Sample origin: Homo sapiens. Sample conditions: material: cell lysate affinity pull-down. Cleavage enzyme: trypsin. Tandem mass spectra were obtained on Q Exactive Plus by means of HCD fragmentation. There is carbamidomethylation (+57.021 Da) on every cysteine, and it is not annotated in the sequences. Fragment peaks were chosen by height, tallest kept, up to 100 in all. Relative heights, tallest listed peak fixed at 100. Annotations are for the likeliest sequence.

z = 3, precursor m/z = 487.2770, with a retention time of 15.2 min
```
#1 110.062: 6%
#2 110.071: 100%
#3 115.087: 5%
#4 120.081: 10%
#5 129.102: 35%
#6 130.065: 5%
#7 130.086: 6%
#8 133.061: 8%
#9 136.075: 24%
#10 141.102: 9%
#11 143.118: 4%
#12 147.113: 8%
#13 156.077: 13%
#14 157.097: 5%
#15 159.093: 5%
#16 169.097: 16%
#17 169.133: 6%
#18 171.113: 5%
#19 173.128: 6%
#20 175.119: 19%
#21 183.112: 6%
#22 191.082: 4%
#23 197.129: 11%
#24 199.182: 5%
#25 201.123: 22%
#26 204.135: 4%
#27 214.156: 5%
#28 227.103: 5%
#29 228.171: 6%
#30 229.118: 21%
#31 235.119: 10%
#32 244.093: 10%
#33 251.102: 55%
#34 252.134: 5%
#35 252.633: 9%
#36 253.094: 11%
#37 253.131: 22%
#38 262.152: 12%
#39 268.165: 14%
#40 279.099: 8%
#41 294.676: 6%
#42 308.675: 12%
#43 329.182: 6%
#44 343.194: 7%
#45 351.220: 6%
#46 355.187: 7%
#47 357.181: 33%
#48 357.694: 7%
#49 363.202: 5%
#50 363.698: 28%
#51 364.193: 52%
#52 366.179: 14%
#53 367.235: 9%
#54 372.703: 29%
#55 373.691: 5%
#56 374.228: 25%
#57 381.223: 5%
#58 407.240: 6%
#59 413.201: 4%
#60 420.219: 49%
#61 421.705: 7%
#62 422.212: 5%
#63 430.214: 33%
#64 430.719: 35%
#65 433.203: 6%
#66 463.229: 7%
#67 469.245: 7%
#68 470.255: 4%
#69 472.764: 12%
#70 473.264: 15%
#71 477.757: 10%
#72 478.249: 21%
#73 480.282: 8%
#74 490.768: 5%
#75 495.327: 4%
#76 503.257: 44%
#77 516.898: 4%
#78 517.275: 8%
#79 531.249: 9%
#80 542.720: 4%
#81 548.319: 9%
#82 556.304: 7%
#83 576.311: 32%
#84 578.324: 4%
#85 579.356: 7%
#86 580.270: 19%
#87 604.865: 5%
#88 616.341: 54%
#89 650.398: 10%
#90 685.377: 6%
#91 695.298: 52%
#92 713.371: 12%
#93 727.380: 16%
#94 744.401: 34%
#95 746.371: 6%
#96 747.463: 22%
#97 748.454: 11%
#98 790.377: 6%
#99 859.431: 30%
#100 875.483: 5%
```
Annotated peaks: 156.077 y1 | 253.131 y2 | 381.223 y3 | 579.356 y5 | 650.398 y6 | 374.228 y7++ | 253.094 b2 | 366.179 b3 | 463.229 b4 | 576.311 b5 | 713.371 b6 | 490.768 b9++ | 235.119 y2-H2O | 364.193 y3-NH3 | 548.319 a5 | 685.377 a6 | 268.165 int(PAV) | 367.235 int(PAVV) | 495.327 int(PAVVK) | 110.071 immonium H
Proposed sequence: HDLPLHPAVVKPH
Probability: 99%
Elemental formula: C68H106N20O16 | Monoisotopic mass: 1458.8096 Da | Cleavages seen: 11 of 12 | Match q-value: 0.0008 | Protein: Probable ATP-dependent RNA helicase DDX56 (DDX56, Q9NY93) | Residues: 476-488 | Species: Homo sapiens | Precursor neutral mass: 1458.809 Da